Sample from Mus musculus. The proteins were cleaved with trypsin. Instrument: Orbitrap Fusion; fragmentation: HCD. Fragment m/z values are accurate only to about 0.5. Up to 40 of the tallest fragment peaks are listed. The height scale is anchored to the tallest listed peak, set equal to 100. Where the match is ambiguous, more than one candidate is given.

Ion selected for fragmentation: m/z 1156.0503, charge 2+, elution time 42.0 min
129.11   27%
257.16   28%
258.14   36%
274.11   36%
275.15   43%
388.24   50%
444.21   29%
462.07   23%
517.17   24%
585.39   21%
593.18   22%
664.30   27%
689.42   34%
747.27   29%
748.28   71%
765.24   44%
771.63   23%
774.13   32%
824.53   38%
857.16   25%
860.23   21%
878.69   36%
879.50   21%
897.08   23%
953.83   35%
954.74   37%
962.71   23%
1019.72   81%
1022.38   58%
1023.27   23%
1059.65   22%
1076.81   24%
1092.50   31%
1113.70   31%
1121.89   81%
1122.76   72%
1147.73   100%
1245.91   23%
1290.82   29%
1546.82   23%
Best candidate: SADMGMATPSSSVERDSTILQK, probability 0.90
Modifications: none; Chemical formula: C93H159N27O37S2; Theoretical neutral mass: 2310.0832 Da; Share of listed intensity explained: 50%; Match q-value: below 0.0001; Source protein: Probable helicase senataxin (Setx, A2AKX3); Location: 1189-1210; Species: Mus musculus; Neutral mass: 2310.086 Da; Order not fixed by the main ion series: S1-A2, P9-D16, S17-I19, Q21-K22
Fragment ions: 275.15 -> y2, 388.24 -> y3, 689.42 -> y6, 1546.82 -> y14, 774.13 -> y14^2, 824.53 -> y15^2, 860.23 -> y16^2, 953.83 -> y18^2, 1019.72 -> y19^2, 1076.81 -> y20^2, 274.11 -> b3, 462.07 -> b5, 593.18 -> b6, 664.30 -> b7, 765.24 -> b8, 962.71 -> b19^2, 129.11 -> y1-18, 257.16 -> y2-18, 258.14 -> y2-17, 585.39 -> y5-17, 444.21 -> b5-18, 747.27 -> b8-18